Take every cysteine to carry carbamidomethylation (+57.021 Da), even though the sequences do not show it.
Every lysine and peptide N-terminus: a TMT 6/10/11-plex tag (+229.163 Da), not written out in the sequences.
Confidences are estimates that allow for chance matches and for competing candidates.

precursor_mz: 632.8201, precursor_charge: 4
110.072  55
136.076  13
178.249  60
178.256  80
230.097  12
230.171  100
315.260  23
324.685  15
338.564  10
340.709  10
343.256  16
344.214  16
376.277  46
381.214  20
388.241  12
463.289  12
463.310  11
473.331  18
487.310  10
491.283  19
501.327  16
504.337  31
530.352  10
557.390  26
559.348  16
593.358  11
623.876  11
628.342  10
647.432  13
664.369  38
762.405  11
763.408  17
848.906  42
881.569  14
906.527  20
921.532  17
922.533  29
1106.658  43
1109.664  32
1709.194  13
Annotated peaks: 376.277 (y(1)) | 504.337 (y(2)) | 664.369 (y(3)) | 381.214 (y(4)^2) | 343.256 (b(1)) | 557.390 (b(3)) | 881.569 (b(6)) | 848.906 (b(12)^2) | 487.310 (y(2)-NH3) | 315.260 (a(1)) | 110.072 (imm. H) | 230.171 (whole tag)
Match: LITPVQCQHCDDAPCQK (99%)
Mods: only the fixed ones | Formula: C100[13C]8H176N28[15N]2O33S3 | Error: +5.0 ppm | Intensity explained: 43% | Bond coverage: 8 of 16 | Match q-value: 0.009 | Species: Desulfitobacterium hafniense | Precursor neutral mass: 2527.251 Da

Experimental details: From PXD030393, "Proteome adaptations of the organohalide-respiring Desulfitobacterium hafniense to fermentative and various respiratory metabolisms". Sample species: Desulfitobacterium hafniense DCB-2. Experimental condition: strain: DCB-2; material: cells; extract: OFF-Gel peptide fraction; fraction: 03. Cleaved with trypsin. The fragmentation method was HCD, and the measurements were made on Orbitrap Fusion Lumos.